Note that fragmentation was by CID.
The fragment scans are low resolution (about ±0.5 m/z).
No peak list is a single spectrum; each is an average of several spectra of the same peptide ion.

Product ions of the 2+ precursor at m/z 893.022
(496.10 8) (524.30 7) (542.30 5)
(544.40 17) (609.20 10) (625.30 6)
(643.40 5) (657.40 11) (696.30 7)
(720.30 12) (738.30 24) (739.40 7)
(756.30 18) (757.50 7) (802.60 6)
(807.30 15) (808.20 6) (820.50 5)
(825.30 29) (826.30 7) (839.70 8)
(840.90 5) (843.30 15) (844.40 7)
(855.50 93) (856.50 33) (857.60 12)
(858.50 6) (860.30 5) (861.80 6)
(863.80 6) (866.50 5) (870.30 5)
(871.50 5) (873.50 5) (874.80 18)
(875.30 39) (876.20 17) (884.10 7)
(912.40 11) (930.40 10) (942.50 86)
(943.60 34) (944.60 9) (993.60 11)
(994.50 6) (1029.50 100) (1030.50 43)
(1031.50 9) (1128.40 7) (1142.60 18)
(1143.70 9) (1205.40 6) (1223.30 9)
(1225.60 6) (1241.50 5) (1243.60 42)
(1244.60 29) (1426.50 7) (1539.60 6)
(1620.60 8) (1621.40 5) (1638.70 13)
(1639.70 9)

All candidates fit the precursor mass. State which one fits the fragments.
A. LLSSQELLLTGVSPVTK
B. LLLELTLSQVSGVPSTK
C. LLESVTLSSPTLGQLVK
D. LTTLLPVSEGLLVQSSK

Option C: LLESVTLSSPTLGQLVK. Matched fragment ions of the b and y series: 2 for A, 1 for B, 17 for C and 6 for D.

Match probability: 99%
Explained peaks: b5-H2O at 524.30, b5 at 542.30, y5 at 544.40, b6-H2O at 625.30, b6 at 643.40, y6 at 657.40, b7-H2O at 738.30, b7-H2O isotope at 739.40, b7 at 756.30, b8-H2O at 825.30, b8-H2O isotope at 826.30, b8 at 843.30, b8 isotope at 844.40, y8 at 855.50, y8 isotope at 856.50, parent-H2O++ at 884.10, b9-H2O at 912.40, b9 at 930.40, y9 at 942.50, y9 isotope at 943.60, y10 at 1029.50, y10 isotope at 1030.50, b11 at 1128.40, y11 at 1142.60, y11 isotope at 1143.70, y12-H2O at 1225.60, b12 at 1241.50, y12 at 1243.60, y12 isotope at 1244.60, b14 at 1426.50, b15 at 1539.60, b16 at 1638.70, b16 isotope at 1639.70